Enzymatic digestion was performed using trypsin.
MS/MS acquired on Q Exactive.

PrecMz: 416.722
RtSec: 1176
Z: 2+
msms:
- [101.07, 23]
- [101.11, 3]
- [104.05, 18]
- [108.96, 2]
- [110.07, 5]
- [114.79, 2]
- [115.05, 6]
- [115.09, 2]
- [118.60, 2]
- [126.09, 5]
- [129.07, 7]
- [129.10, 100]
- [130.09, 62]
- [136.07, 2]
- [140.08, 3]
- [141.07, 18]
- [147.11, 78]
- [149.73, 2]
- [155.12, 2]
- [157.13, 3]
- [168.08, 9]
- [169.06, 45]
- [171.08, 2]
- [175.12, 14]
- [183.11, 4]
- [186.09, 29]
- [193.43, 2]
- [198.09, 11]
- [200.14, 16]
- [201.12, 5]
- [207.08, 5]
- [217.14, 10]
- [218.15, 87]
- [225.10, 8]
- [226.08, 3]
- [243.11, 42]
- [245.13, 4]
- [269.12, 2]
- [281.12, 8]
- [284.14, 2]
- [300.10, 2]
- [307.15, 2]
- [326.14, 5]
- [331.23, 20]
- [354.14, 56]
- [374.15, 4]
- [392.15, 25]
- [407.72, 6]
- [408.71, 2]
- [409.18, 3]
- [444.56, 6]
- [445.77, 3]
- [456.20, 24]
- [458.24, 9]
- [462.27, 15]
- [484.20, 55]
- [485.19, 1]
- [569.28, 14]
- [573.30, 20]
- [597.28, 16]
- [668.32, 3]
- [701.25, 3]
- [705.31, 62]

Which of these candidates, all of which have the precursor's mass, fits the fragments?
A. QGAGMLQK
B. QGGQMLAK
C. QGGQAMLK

B; QGGQMLAK. The number of matched b and y ions is 2 for A, 6 for B and 4 for C.

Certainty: 0.99
Fragment assignments: y1-H2O at 129.10 | y2 at 218.15 | y1 at 147.11 | y1-NH3 at 130.09 | b4-NH3 at 354.14 | b5-H2O at 484.20 | b2-NH3 at 169.06 | b3 at 243.11 | b2 at 186.09 | a1 at 101.07 | y5-NH3 at 573.30 | y3 at 331.23 | imm. M at 104.05 | y2-H2O at 200.14 | b6-H2O at 597.28 | y4 at 462.27 | int(ML-CO) at 217.14 | b2-H2O at 168.08 | b3-H2O at 225.10 | int(GG) at 115.05 | parent-H2O^2+ at 407.72 | y2-NH3 at 201.12 | int(ML) at 245.13 | int(GGQM) at 374.15 | b7-H2O at 668.32 | imm. K at 101.11 | b3-NH3 at 226.08